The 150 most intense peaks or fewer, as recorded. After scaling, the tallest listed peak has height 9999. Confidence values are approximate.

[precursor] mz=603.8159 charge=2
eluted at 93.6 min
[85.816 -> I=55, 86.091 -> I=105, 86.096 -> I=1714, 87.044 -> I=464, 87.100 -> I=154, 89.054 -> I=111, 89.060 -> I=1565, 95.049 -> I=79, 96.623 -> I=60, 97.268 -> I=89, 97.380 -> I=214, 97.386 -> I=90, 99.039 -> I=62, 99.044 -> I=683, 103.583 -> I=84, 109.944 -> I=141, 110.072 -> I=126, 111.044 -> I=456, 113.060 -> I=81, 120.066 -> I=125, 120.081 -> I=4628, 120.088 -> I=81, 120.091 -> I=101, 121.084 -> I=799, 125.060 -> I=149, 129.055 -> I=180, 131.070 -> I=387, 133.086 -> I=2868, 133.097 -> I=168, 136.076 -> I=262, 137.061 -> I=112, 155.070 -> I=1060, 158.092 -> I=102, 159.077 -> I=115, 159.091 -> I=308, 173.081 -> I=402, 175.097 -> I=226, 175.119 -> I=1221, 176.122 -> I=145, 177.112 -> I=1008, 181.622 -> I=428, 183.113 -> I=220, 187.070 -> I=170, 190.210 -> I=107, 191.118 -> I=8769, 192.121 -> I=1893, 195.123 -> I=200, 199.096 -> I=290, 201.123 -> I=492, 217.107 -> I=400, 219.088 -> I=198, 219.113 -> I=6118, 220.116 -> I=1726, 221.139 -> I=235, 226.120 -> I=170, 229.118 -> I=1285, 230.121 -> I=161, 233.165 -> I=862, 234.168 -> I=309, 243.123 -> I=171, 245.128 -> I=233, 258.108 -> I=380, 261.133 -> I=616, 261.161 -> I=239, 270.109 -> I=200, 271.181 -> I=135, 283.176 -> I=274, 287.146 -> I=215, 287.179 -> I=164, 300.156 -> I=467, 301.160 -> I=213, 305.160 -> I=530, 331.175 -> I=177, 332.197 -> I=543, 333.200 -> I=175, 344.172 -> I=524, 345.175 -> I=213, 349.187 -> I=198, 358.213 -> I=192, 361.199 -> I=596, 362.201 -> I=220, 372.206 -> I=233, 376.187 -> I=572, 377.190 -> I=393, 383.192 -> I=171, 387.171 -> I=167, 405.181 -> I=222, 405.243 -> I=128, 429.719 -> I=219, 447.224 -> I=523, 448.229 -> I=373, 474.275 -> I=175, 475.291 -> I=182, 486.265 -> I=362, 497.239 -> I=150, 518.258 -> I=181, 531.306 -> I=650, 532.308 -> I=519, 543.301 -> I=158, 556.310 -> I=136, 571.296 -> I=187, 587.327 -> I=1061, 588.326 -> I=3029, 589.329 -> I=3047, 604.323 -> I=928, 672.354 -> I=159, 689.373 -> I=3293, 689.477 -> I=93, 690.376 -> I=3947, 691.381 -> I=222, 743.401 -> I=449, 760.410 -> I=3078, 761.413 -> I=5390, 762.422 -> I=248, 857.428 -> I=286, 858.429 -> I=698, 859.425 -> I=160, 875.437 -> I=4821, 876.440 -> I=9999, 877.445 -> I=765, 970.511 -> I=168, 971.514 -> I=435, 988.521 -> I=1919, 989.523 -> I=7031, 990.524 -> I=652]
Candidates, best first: {"AFLDATGGLWR": "confident, 99%"}
PTMs: none
Chemical formula: C56H83N15O15
Backbone bonds with an ion: 8 of 10
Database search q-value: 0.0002
Measured neutral mass: 1205.617 Da
Residues whose order the peaks leave open: A1-F2, G8-L9
Peak labels: 175.119 y1, 361.199 y2, 531.306 y4, 588.326 y5, 689.373 y6, 760.410 y7, 875.437 y8, 988.521 y9, 219.113 b2, 332.197 b3, 447.224 b4, 518.258 b5, 158.092 y1-17, 344.172 y2-17, 571.296 y5-17, 857.428 y8-18, 970.511 y9-18, 191.118 a2, 159.077 internal TG, 187.070 internal DA, 201.123 internal LD-28, 229.118 internal LD, 233.165 internal FL-28, 261.161 internal FL, 300.156 internal LDA, 376.187 internal FLD, 86.096 immonium L/I, 120.081 immonium F, 159.091 immonium W, 87.100 immonium L/I+i, 121.084 immonium F+i, 176.122 y1+i, 192.121 a2+i, 220.116 b2+i, 230.121 internal LD+i, 234.168 internal FL-28+i, 301.160 internal LDA+i, 333.200 b3+i, 345.175 y2-17+i, 362.201 y2+i

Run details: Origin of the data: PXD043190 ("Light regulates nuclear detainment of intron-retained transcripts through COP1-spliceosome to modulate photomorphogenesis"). The sample material stems from Arabidopsis thaliana. Experimental condition: genotype: DCS3 overexpression (HA tag); treatment: immunoprecipitation bait DCS3 (HA tag). Proteolysis: trypsin. Instrument: Orbitrap Fusion, HCD.